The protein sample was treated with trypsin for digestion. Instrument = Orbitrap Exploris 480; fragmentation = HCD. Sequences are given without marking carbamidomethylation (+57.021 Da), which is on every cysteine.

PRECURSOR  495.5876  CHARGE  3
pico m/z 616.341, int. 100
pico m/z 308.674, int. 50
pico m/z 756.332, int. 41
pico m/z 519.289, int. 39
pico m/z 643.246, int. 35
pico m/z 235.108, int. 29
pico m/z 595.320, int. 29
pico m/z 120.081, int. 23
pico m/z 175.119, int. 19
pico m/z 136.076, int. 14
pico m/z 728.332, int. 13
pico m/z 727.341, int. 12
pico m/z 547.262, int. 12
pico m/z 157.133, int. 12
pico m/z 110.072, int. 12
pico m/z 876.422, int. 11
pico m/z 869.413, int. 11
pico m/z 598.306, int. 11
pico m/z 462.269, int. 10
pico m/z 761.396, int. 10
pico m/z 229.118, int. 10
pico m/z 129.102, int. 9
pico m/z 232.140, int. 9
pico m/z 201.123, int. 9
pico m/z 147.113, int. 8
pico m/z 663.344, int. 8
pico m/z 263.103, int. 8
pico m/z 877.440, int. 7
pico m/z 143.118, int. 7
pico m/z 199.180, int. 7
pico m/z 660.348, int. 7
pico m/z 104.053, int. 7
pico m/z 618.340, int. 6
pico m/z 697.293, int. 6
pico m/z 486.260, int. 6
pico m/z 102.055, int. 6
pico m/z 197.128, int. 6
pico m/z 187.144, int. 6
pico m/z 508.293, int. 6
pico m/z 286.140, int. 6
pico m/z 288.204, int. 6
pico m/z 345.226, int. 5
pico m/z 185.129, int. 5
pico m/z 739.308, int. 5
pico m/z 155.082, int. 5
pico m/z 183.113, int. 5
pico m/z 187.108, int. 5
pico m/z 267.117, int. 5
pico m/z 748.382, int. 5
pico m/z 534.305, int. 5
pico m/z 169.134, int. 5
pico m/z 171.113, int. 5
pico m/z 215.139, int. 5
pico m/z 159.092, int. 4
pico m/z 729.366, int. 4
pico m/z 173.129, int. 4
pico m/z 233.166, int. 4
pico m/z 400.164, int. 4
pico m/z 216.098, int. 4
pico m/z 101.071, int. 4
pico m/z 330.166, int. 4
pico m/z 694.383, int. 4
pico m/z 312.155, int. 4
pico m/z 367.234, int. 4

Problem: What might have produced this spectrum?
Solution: NEFHDILPGSSIR (0.99)

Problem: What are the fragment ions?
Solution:
616.341 → y6
308.674 → y6²⁺
756.332 → b6
519.289 → y5
643.246 → b5
120.081 → F immonium
175.119 → y1
728.332 → a6
110.072 → H immonium
869.413 → b7
462.269 → y4
229.118 → int DI
201.123 → int SI
102.055 → E immonium
288.204 → y2
739.308 → b6-NH3
155.082 → int PG
183.113 → int SI-H2O
173.129 → int SI-CO
400.164 → int FHD
216.098 → a2

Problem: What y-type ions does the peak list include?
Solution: y1, y2, y4, y5 and y6.

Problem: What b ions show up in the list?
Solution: b5, b6 and b7.

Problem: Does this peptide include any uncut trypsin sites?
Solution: No missed cleavages.

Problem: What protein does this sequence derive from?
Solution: Alpha-mannosidase (ams1, Q1M4B2, Rhizobium johnstonii), residues 569 to 581; number of other genes with the same peptide: 17.